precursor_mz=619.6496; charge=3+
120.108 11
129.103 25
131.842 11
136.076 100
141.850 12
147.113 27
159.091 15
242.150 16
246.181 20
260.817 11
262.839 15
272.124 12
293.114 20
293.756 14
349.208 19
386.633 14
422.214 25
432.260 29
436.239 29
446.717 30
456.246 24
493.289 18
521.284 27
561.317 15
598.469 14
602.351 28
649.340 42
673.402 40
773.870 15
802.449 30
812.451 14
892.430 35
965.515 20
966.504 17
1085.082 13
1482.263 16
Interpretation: (+57.02)-LNHVQQDYELQWVK, probability 0.55; LNH(+57.02)VQQDYELQWVK, probability 0.15
Too few site-determining ions to place the modification firmly.
Assigned peaks (top candidate):
129.103,y1-H2O
136.076,immonium Y
147.113,y1
159.091,immonium W
242.150,int(LQ)
246.181,y2
293.114,int(YE)
422.214,b3
432.260,y3
446.717,b7^2
493.289,a4
521.284,b4
649.340,b5
673.402,y5
802.449,y6
892.430,b7
965.515,y7

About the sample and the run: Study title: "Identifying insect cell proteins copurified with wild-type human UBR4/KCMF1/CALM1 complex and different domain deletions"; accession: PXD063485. Source organism: Trichoplusia ni. Recorded for this sample: strain: High Five cells; material: purified recombinant human UBR4/KCMF1/CALM1 complex with copurified insect proteins; extract: HisTrap affinity and size-exclusion purification. enzyme=trypsin. The measurements used Orbitrap Exploris 480 as the mass spectrometer and HCD for fragmentation.